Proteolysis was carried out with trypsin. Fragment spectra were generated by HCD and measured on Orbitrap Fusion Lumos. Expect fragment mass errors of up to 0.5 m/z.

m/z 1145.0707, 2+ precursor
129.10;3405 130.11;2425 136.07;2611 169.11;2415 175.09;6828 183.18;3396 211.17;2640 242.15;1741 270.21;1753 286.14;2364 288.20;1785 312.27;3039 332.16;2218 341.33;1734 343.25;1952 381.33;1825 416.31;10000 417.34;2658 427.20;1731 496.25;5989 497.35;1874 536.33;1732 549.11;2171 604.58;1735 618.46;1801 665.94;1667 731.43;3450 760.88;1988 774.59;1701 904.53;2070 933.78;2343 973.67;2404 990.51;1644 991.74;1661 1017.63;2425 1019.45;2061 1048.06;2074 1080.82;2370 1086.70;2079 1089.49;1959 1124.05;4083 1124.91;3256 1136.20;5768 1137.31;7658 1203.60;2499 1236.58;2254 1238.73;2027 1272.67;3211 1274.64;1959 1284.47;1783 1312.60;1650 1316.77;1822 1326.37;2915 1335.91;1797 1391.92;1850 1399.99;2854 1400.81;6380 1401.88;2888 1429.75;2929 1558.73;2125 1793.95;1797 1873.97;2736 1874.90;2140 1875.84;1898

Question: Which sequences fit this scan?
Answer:
1. (pyro)-QLRDGFTSEGEILEISDIQR (confidence 99%)

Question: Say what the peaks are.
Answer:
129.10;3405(unknown) 130.11;2425(unknown) 136.07;2611(unknown) 169.11;2415(unknown) 175.09;6828(y1) 183.18;3396(unknown) 211.17;2640(unknown) 242.15;1741(unknown) 270.21;1753(unknown) 286.14;2364(y2-NH3) 288.20;1785(unknown) 312.27;3039(unknown) 332.16;2218(unknown) 341.33;1734(unknown) 343.25;1952(unknown) 381.33;1825(b3) 416.31;10000(y3) 417.34;2658(y3 isotope) 427.20;1731(unknown) 496.25;5989(b4) 497.35;1874(b4 isotope) 536.33;1732(b5-NH3) 549.11;2171(unknown) 604.58;1735(unknown) 618.46;1801(y5) 665.94;1667(unknown) 731.43;3450(y6) 760.88;1988(unknown) 774.59;1701(unknown) 904.53;2070(unknown) 933.78;2343(unknown) 973.67;2404(y8) 990.51;1644(unknown) 991.74;1661(unknown) 1017.63;2425(b9) 1019.45;2061(unknown) 1048.06;2074(unknown) 1080.82;2370(y19-H2O++) 1086.70;2079(y9) 1089.49;1959(unknown) 1124.05;4083(unknown) 1124.91;3256(unknown) 1136.20;5768(parent-H2O++) 1137.31;7658(unknown) 1203.60;2499(b11) 1236.58;2254(unknown) 1238.73;2027(unknown) 1272.67;3211(y11) 1274.64;1959(unknown) 1284.47;1783(unknown) 1312.60;1650(unknown) 1316.77;1822(b12) 1326.37;2915(unknown) 1335.91;1797(unknown) 1391.92;1850(unknown) 1399.99;2854(unknown) 1400.81;6380(unknown) 1401.88;2888(unknown) 1429.75;2929(b13) 1558.73;2125(b14) 1793.95;1797(y16) 1873.97;2736(b17) 1874.90;2140(b17 isotope) 1875.84;1898(unknown)